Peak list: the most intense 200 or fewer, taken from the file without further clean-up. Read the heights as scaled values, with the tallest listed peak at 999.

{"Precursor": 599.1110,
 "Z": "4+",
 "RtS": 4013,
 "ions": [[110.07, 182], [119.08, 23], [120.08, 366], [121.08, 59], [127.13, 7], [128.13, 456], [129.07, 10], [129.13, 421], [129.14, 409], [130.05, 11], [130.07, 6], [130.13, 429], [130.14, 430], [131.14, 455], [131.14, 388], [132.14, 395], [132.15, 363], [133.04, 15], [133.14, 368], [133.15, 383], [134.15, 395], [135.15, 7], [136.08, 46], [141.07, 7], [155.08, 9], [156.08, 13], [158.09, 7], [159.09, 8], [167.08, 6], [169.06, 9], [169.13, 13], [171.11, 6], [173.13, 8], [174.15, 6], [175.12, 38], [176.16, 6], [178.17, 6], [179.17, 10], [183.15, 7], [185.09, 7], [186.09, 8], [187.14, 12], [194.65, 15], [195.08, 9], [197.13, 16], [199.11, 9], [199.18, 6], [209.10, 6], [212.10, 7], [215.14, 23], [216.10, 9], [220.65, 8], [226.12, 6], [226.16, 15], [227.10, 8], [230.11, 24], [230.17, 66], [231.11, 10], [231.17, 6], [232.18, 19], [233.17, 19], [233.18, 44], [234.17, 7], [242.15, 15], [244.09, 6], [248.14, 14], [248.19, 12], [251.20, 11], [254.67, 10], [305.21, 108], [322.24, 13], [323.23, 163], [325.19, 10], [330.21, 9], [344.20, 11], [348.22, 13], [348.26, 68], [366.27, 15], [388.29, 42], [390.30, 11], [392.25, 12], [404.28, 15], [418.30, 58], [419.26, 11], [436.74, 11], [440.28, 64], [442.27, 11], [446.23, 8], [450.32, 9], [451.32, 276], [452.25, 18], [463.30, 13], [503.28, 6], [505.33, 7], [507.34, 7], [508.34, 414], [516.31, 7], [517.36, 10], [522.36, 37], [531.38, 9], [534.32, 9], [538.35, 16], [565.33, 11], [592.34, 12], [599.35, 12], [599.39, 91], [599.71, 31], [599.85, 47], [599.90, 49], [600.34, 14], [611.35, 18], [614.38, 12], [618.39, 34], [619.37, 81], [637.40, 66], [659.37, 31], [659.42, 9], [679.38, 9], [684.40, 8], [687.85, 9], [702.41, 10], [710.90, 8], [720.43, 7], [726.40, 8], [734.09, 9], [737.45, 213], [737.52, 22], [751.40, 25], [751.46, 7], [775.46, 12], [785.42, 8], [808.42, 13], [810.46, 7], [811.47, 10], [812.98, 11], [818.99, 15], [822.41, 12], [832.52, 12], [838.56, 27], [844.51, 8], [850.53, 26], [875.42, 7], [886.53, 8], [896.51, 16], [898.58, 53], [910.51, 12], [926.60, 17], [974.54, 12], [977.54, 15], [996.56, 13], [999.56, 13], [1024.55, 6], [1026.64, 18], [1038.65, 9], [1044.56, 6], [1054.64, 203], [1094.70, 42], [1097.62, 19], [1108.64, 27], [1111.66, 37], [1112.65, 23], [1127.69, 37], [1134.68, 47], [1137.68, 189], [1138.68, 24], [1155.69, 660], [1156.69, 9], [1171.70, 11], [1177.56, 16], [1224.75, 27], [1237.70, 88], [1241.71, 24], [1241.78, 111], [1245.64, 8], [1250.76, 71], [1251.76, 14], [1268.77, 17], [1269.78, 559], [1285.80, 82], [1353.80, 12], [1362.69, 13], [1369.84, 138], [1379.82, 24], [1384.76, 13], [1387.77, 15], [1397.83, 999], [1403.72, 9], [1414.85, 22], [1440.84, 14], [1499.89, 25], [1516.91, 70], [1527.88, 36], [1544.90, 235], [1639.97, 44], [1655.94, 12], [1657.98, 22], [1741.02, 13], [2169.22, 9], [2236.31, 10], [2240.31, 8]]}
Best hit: [+304.2071]-K[+304.2071]TSETIQFLTQGK[+304.2071]
Reliability: firm, 99%
Modifications: a TMTpro tag on the N-terminus, a TMTpro tag on K1 and a TMTpro tag on K13 | Formula: C89[13C]21H184N20[15N]6O31 | Theoretical neutral mass: 2392.4147 Da | Precursor error: +0.1 ppm | Matched intensity: 60% | Bonds covered: 10 of 12
Fragment matches: 120.08 immonium F | 121.08 immonium F isotope | 127.13 reporter | 128.13 reporter | 129.13 reporter | 129.14 reporter | 130.13 reporter | 130.14 reporter | 131.14 reporter | 131.14 reporter | 132.14 reporter | 132.15 reporter | 133.14 reporter | 133.15 reporter | 134.15 reporter | 135.15 reporter | 226.16 y1 2+ | 254.67 y2 2+ | 305.21 whole tag | 451.32 y1 | 463.30 b3 2+ | 508.34 y2 | 618.39 y3-H2O | 619.37 y3-NH3 | 720.43 y4-NH3 | 737.45 y4 | 737.52 b1 | 832.52 y5-H2O | 838.56 b2 | 850.53 y5 | 1026.64 a4 | 1054.64 b4 | 1108.64 y7-NH3 | 1127.69 a5 | 1137.68 b5-H2O | 1138.68 b5-H2O isotope | 1155.69 b5 | 1156.69 b5 isotope | 1250.76 b6-H2O | 1251.76 b6-H2O isotope | 1268.77 b6

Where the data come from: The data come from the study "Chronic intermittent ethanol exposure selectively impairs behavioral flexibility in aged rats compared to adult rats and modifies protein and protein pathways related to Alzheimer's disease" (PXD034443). Sample organism: Rattus norvegicus. Experimental condition: material: hippocampus; time: aged (70 weeks old at start); tmt mix: ethanol gavage and water gavage rats; fraction: 5. Enzymatic digestion was performed using trypsin. Source instrument: Q Exactive HF.